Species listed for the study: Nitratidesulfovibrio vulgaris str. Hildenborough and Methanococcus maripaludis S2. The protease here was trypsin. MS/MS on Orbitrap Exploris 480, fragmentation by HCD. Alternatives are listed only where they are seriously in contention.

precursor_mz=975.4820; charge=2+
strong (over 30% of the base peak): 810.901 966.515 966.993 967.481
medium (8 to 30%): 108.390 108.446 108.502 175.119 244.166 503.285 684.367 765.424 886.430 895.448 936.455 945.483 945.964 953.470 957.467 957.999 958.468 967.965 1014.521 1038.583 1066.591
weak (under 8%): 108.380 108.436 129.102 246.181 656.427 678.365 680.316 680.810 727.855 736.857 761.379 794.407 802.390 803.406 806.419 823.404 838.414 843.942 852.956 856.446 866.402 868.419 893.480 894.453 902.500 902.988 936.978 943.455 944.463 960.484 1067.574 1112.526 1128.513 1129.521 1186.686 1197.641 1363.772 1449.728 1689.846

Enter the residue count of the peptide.
The peptide is 17 residues long.

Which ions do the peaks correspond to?
y1 +R 175.119
y6 678.365
y7 +Q 806.419
y9 +AH 1014.521
y10 +D 1129.521
y14^2+ 810.901
y15^2+ +D 868.419
b8 936.455
b12^2+ 680.316
b13^2+ +L 736.857
b14^2+ +M 802.390
y10-17 1112.526
b7-18 803.406
b13-18^2+ 727.855

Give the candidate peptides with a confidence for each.
1) ITDTSFRDAHQSLMATR, probability 0.99

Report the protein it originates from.
Pyruvate carboxylase subunit B (pycB, Q6M0D1, Methanococcus maripaludis), residues 4 to 20.